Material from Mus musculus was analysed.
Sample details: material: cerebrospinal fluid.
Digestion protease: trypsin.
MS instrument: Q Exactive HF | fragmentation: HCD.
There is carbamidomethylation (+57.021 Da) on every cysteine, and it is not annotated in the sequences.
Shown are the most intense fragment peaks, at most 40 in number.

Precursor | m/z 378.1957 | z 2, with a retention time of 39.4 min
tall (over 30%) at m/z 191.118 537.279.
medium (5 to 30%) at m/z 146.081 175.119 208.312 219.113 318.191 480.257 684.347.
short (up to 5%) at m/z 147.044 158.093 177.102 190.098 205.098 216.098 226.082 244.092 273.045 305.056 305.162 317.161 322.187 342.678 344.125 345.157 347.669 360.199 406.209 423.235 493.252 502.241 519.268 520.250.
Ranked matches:
  AFGGTFR 99%
PTMs: none
Formula: C35H50N10O9
Theoretical neutral mass: 754.3762 Da
Precursor error: +0.8 ppm
Explained intensity: 80%
Bond coverage: 6 of 6
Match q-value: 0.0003
Protein match: Phospholipid transfer protein (Pltp, P55065)
Position in protein: 156-162
Precursor neutral mass: 754.377 Da
Termini: one end was not made by the enzyme
Order not shown by the fragments: none
Peak labels: 175.119 -> y1, 322.187 -> y2, 423.235 -> y3, 480.257 -> y4, 537.279 -> y5, 684.347 -> y6, 342.678 -> y6++, 219.113 -> b2, 158.093 -> y1-NH3, 305.162 -> y2-NH3, 406.209 -> y3-NH3, 519.268 -> y5-H2O, 520.250 -> y5-NH3, 191.118 -> a2, 177.102 -> int. FG-CO, 205.098 -> int. FG, 216.098 -> int. GGT